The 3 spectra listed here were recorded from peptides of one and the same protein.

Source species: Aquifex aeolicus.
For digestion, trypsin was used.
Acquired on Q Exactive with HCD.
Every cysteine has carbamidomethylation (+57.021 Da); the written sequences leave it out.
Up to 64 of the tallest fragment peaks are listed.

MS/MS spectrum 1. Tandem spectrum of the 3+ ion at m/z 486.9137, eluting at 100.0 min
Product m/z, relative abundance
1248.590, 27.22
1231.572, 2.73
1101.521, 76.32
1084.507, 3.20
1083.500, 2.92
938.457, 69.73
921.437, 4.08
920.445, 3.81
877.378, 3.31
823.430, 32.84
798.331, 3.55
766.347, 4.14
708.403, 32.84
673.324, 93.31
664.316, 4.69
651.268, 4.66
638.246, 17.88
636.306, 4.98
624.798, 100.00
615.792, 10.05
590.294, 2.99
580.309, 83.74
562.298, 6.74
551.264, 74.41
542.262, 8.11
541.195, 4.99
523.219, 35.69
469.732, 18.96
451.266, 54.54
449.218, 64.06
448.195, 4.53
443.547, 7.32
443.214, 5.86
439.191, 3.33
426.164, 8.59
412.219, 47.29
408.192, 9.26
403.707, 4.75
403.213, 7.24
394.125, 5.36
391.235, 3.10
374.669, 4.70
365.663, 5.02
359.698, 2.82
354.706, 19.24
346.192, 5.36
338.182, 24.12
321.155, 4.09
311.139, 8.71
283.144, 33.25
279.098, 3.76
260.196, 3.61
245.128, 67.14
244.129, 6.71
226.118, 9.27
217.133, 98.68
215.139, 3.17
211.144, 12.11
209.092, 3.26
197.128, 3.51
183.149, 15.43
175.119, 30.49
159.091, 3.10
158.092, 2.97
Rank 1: IPFYDDKELYR, probability 99%
Assignments:
y1	175.12
y2	338.18
y3	451.27
y4	580.31
y5	708.40
y5^2	354.71
y6	823.43
y6^2	412.22
y7	938.46
y7^2	469.73
y8	1101.52
y8^2	551.26
y9	1248.59
y9^2	624.80
y10^2	673.32
y10^3	449.22
b2	211.14
b5	636.31
y1-NH3	158.09
y2-NH3	321.16
y4-H2O	562.30
y5-NH3^2	346.19
y6-H2O^2	403.21
y6-NH3^2	403.71
y7-H2O	920.45
y7-NH3	921.44
y8-H2O	1083.50
y8-H2O^2	542.26
y9-NH3	1231.57
y9-H2O^2	615.79
y10-H2O^2	664.32
a2	183.15
internal PF-CO	217.13
internal DK	244.13
internal PF	245.13
internal YD	279.10
internal FY-CO	283.14
internal FY	311.14
internal YDD	394.13
internal PFY	408.19
internal FYD	426.16
internal PFYD	523.22
internal FYDD	541.20
internal PFYDD	638.25
y8-H2O+i	1084.51

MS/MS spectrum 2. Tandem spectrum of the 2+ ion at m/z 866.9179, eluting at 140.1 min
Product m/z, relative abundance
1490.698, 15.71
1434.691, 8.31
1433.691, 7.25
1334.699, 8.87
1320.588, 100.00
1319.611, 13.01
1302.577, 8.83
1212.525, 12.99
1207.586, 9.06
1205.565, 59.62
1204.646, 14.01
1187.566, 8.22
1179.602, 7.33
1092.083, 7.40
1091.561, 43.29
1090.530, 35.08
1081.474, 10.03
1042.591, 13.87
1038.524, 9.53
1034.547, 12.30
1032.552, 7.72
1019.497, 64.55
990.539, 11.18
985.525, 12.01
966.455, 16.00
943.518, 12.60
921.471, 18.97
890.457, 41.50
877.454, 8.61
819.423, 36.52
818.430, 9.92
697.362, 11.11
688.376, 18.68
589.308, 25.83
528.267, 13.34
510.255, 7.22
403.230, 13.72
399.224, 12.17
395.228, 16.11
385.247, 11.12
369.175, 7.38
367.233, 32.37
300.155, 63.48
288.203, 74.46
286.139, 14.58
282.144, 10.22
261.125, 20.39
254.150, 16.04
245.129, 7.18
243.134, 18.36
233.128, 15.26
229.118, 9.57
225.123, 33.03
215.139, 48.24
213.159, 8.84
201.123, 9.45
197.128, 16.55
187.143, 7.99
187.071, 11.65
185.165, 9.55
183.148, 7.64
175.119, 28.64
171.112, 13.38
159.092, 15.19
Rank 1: ELGIDN[Deamidated]AEAMVWDLR, probability 99%
Assignments:
y1	175.12
y2	288.20
y3	403.23
y4	589.31
y5	688.38
y6	819.42
y7	890.46
y8	1019.50
y8^2	510.26
y9	1090.53
y10	1205.57
y11	1320.59
y13	1490.70
b2	243.13
b3	300.16
b5	528.27
y11-H2O	1302.58
b2-H2O	225.12
b3-H2O	282.14
b4-H2O	395.23
a2	215.14
internal LG	171.11
internal N[Deamidated]A	187.07
internal ID-CO	201.12
internal ID	229.12
internal GID	286.14
internal LGID	399.22
immonium W	159.09

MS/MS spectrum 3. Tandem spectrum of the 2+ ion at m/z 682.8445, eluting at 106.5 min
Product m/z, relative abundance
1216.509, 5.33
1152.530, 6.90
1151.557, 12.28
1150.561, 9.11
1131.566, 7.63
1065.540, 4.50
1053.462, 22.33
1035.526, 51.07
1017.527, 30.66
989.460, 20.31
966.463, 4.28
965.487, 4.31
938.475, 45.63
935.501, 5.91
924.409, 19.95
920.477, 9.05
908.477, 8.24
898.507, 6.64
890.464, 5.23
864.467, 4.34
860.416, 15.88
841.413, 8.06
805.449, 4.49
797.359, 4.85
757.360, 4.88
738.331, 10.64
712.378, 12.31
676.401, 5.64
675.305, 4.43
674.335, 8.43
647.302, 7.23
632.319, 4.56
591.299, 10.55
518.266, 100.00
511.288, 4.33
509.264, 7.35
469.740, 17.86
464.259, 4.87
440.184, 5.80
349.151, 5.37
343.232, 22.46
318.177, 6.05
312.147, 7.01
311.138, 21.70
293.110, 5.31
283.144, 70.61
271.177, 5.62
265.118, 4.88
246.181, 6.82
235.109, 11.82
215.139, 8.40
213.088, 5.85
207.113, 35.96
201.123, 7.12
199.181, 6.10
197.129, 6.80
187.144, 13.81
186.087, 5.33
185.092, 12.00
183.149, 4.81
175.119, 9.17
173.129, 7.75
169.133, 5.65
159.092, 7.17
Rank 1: ITDPPETFAAFR, probability 99%
Assignments:
y1	175.12
y4	464.26
y6	712.38
y7	841.41
y8	938.48
y8^2	469.74
y9	1035.53
y9^2	518.27
y10	1150.56
b2	215.14
y9-H2O^2	509.26
b2-H2O	197.13
a2	187.14
parent-NH3^2	674.34
internal DP-CO	185.09
internal DP	213.09
y10+i	1151.56

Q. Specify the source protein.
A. N(4)-bis(aminopropyl)spermidine synthase (bpsA, O67635).

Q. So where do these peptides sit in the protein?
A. IPFYDDKELYR (103-113), ELGIDNAEAMVWDLR (199-213), ITDPPETFAAFR (228-239).

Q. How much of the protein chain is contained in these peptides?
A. The covered part amounts to 38 of 355 residues (11%).